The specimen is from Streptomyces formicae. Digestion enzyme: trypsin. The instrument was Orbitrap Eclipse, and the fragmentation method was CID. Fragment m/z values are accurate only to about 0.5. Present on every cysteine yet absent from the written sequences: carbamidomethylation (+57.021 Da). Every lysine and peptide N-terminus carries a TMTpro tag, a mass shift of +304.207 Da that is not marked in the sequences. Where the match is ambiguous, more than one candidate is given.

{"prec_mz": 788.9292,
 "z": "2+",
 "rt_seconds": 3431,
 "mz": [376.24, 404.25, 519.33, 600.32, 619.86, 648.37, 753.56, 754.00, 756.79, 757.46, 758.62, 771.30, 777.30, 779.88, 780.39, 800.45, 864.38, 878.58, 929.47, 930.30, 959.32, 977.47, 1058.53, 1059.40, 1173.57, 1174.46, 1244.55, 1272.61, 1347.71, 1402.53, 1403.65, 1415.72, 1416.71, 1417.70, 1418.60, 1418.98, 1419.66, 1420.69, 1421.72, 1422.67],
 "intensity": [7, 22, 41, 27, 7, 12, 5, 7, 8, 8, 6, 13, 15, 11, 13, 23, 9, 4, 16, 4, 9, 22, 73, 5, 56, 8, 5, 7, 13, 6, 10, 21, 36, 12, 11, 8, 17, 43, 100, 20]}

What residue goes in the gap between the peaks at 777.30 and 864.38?
The residue matching the gap of 87.08 is serine (S), residue mass 87.03.

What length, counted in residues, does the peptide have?
Length: 12 residues.

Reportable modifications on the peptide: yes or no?
Modifications to report: none.

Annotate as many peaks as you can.
1058.53: y10
1173.57: y11
519.33: b2
600.32: y6
800.45: y8
977.47: b6
404.25: b1 or y4
929.47: y9
777.30: b4
648.37: b3
779.88: precursor-H2O++
864.38: b5
1174.46: y11 iso1
376.24: a1
1059.40: y10 iso1
1244.55: b9
930.30: y9 iso1

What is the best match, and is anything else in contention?
VDEESLPVASAR
Certainty: 99%

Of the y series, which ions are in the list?
y6, y8, y9, y10 and y11.

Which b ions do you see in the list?
b2, b3, b4, b5, b6 and b9.

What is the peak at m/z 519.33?
At m/z 519.33: b2, corresponding to the first 2 residues (VD), charge 1+.